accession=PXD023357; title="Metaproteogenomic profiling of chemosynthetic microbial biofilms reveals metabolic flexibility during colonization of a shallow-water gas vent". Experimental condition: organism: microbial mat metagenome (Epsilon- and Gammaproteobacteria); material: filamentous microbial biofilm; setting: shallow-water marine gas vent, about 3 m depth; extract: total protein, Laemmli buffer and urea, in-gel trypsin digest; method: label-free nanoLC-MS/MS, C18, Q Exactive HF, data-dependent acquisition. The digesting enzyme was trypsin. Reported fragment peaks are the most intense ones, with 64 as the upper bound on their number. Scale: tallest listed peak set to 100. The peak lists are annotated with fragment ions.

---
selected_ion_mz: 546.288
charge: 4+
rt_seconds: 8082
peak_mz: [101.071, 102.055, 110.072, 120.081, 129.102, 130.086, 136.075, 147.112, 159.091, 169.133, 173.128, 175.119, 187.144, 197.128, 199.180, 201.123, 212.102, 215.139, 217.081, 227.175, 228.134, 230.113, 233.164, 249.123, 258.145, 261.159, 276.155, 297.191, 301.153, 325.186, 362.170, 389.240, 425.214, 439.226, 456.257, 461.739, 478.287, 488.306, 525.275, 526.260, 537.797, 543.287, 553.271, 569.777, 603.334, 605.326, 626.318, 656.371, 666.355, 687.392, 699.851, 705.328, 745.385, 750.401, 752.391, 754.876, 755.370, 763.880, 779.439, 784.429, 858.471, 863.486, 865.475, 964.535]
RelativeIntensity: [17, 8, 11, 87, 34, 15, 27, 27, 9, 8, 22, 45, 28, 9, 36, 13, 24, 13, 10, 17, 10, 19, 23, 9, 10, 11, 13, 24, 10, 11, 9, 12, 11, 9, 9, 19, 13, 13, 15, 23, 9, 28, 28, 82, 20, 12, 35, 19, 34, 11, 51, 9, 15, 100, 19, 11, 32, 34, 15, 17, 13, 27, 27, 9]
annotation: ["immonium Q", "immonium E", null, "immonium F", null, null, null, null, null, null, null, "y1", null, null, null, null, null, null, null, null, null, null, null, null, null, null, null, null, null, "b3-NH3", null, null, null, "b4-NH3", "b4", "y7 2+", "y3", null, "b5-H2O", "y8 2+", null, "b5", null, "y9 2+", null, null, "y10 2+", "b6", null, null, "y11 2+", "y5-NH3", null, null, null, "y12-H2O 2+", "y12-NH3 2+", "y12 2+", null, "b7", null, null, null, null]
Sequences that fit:
1. KVNNSIQFLSETVEDFRR 99%
Elemental formula: C95H152N28O31; Monoisotopic mass: 2181.1178 Da; Backbone bonds with an ion: 10 of 17; Measured neutral mass: 2181.123 Da